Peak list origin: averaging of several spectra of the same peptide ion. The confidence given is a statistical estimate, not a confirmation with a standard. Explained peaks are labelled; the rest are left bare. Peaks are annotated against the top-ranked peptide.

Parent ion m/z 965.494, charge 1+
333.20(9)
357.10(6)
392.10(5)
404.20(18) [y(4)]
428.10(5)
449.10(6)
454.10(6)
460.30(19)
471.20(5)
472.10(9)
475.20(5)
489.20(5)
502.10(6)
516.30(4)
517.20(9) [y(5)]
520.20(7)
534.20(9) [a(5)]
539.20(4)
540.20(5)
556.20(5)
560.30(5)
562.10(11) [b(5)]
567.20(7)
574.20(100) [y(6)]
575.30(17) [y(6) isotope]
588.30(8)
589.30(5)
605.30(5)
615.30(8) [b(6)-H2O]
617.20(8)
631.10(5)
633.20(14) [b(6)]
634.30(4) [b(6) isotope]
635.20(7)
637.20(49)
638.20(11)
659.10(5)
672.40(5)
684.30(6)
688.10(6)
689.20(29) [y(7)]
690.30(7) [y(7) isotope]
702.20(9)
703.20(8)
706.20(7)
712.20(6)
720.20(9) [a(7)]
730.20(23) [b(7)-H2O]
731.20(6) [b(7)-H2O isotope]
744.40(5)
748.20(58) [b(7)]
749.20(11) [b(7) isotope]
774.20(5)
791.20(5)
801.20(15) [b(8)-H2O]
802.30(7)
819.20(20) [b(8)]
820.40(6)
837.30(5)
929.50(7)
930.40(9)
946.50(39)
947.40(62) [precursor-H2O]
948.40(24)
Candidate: YLDGLADAK
Est. probability: 0.99
Mods: none | Formula: C43H68N10O15 | Monoisotopic mass: 964.4866 Da | Share of listed intensity explained: 53% | Bond coverage: 7 of 8 | Protein match: Thioredoxin reductase (trxB, P0A9P4) | Location: 313-321 | Taxon: Escherichia coli

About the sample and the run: Sampled organism(s): Escherichia coli. Ion dissociation was performed by CID. Low-resolution MS/MS; allow 0.5 m/z on fragment masses.